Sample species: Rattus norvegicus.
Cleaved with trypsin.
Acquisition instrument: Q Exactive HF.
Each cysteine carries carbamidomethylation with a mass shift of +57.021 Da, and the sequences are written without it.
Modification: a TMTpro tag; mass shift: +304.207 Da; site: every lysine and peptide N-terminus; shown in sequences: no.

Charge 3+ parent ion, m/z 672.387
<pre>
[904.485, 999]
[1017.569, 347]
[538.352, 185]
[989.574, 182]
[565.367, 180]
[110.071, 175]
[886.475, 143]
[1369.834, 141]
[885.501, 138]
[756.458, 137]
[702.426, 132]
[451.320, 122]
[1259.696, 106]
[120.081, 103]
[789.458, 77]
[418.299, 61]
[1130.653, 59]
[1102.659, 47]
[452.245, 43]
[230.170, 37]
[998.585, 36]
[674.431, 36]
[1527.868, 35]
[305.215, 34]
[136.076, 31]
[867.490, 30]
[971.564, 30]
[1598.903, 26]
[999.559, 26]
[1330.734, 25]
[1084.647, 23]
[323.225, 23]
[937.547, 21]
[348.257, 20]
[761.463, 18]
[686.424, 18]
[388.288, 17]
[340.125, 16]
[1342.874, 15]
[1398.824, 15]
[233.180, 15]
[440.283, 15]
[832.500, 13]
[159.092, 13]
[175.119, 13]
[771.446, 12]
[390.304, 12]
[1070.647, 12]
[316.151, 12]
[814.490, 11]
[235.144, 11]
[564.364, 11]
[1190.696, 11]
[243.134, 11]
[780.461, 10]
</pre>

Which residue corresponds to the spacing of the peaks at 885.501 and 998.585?
Delta = 113.084; match: leucine or isoleucine (L/I) (residue mass 113.084).

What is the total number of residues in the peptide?
12 residues.

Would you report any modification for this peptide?
Modifications to report: none.

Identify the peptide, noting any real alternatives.
LFHSDLIEAFSK - very strong

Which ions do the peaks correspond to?
110.071: imm(H), 120.081: imm(F), 243.134: internal IE, 305.215: cleaved tag, 316.151: internal SDL, 340.125: internal HSD, 390.304: a1, 418.299: b1, 451.320: y1, 538.352: y2, 565.367: b2, 674.431: a3, 702.426: b3, 756.458: y4, 761.463: a4, 771.446: b4-H2O, 789.458: b4, 867.490: y5-H2O, 885.501: y5, 886.475: b5-H2O, 904.485: b5, 989.574: a6, 998.585: y6, 999.559: b6-H2O, 1017.569: b6, 1102.659: a7, 1130.653: b7, 1259.696: b8, 1330.734: b9